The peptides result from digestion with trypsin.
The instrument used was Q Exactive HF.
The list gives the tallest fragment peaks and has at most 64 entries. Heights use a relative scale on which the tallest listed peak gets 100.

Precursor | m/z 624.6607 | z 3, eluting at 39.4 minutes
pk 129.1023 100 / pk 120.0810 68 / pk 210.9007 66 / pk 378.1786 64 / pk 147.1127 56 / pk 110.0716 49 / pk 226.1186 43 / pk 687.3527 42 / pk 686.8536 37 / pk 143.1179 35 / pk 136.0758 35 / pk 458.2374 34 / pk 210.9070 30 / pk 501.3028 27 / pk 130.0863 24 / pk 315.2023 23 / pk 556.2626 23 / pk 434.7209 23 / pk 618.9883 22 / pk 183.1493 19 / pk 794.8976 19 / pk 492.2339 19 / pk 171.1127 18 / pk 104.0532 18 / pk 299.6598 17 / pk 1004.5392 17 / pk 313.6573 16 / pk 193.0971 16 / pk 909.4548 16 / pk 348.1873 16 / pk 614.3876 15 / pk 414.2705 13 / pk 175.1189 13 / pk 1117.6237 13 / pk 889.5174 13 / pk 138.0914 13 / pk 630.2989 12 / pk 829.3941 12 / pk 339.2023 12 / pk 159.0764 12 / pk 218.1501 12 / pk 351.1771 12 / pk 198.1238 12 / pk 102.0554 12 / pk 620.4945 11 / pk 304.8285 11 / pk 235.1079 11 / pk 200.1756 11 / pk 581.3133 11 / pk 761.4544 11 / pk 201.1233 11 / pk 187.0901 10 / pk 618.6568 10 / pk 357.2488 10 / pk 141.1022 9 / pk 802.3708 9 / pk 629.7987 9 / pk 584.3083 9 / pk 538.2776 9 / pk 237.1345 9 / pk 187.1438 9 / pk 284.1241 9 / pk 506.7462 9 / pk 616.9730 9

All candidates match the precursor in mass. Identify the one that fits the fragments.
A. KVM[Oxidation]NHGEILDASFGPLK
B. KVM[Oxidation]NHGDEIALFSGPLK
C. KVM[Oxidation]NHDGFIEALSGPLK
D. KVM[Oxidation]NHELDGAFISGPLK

The answer is D, KVM[Oxidation]NHELDGAFISGPLK.

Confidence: 99%
Fragment annotation: 102.0554 [Imm-E], 104.0532 [Imm-M], 110.0716 [Imm-H], 120.0810 [Imm-F], 129.1023 [y1-H2O], 130.0863 [y1-NH3], 147.1127 [y1], 200.1756 [a2], 313.6573 [b5²⁺], 357.2488 [y3], 378.1786 [b6²⁺], 414.2705 [y4], 434.7209 [b7²⁺], 492.2339 [b8²⁺], 501.3028 [y5], 556.2626 [b10²⁺], 614.3876 [y6], 618.6568 [p-H2O³⁺], 618.9883 [p-NH3³⁺], 629.7987 [b11²⁺], 630.2989 [b11²⁺ iso1], 761.4544 [y7], 889.5174 [y9], 1004.5392 [y10], 1117.6237 [y11]